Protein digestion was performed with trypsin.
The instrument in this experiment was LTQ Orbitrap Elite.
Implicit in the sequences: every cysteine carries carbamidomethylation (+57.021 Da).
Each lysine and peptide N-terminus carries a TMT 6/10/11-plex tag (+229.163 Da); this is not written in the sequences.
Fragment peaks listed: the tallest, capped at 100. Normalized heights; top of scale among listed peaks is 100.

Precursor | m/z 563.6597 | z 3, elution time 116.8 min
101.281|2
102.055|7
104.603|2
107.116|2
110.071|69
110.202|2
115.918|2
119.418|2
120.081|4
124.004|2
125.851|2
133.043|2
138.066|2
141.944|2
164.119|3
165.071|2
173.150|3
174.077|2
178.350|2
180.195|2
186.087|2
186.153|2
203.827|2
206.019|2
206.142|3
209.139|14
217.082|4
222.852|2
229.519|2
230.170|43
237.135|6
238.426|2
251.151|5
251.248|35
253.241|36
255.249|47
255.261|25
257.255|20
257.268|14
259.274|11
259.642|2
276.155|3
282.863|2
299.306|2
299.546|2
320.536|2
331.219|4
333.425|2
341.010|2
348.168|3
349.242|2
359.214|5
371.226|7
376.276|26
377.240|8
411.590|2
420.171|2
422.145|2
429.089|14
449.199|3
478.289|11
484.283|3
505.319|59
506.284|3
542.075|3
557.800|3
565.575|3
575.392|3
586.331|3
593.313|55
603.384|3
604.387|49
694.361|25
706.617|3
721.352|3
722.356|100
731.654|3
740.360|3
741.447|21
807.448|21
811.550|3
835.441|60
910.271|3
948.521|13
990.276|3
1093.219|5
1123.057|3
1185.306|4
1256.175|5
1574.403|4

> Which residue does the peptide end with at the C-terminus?
Lysine, i.e. K.

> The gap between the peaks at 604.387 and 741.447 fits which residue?
Gap of 137.060 observed, consistent with residue mass 137.059 for histidine (H).

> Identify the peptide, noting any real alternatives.
FTDELIHVEK, 99%

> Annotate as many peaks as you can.
102.055	E immonium
110.071	H immonium
120.081	F immonium
209.139	HV-28 internal
217.082	TD internal
230.170	intact tag
237.135	HV internal
251.151	IH internal
349.242	a1
371.226	y4(2+)
376.276	y1
377.240	b1
478.289	b2
505.319	y2
593.313	b3
604.387	y3
694.361	a4
722.356	b4
741.447	y4
807.448	a5
835.441	b5
948.521	b6